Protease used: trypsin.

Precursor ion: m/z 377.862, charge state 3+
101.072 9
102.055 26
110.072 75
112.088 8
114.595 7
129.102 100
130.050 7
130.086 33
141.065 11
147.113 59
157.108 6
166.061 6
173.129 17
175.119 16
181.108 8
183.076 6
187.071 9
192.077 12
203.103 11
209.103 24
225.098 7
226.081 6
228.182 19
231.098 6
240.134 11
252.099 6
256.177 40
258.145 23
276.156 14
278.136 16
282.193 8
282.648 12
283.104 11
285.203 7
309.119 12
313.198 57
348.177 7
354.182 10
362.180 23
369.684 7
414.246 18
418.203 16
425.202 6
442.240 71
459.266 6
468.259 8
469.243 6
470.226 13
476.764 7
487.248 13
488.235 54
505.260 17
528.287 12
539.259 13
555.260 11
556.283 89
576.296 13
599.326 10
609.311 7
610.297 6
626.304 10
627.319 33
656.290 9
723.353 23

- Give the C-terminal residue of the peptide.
  Lysine [K].

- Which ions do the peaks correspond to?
    147.113 y1 +K
  276.156 y2 +E
  505.260 y4 +QT
  576.296 y5 +A
  488.235 y9²⁺
  256.177 b2 +RV
  313.198 b3 +G
  442.240 b4 +E
  556.283 b5 +N
  627.319 b6 +A
  129.102 y1-H2O
  130.086 y1-NH3
  258.145 y2-H2O
  487.248 y4-H2O
  539.259 b5-NH3
  609.311 b6-H2O
  610.297 b6-NH3
  228.182 a2
  285.203 a3
  414.246 a4
  528.287 a5
  599.326 a6
  187.071 internal GE
  203.103 internal TE-CO
  231.098 internal TE
  101.072 Imm-Q
  102.055 Imm-E
  112.088 Imm-R-NH3

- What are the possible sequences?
  RVGENAQTEK
Chance of being right: 0.99
Could also be: none close

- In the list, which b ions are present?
  b2, b3, b4, b5 and b6.